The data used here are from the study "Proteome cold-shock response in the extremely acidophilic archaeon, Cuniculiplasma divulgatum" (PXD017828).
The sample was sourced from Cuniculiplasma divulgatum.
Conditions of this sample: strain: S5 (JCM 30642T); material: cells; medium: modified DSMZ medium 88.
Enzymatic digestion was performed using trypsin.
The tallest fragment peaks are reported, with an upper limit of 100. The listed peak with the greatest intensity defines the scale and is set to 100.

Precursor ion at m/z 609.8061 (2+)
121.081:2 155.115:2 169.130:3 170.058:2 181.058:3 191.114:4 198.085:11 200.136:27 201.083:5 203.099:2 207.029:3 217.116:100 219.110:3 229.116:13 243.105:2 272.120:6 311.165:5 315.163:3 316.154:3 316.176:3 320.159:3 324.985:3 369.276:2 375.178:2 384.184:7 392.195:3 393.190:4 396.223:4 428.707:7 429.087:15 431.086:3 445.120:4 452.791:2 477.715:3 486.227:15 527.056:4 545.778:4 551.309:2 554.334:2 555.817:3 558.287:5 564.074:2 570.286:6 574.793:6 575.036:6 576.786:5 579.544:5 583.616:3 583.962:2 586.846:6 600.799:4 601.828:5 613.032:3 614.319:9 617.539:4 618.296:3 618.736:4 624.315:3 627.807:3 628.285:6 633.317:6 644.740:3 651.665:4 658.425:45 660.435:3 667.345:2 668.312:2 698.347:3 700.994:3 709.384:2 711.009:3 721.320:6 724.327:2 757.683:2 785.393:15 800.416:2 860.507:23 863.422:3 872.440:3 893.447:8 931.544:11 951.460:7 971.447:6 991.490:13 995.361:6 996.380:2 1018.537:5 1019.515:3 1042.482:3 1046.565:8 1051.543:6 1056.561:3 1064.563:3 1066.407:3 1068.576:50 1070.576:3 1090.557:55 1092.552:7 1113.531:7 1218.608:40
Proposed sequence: AEALLDDVMNK (90%)
Modifications: none
Chemical formula: C51H87N13O19S
Theoretical neutral mass: 1217.5962 Da
Mass error: +1.2 ppm
Explained intensity: 8%
Protein's organism: Cuniculiplasma divulgatum
Measured neutral mass: 1217.598 Da
Stretches of unproven order: A1-E2, D6-V8, M9-K11
Fragment matches:
b3: 272.120
y3: 392.195
precursor-H2O²⁺: 600.799
y6: 721.320
y9: 1018.537
precursor: 1218.608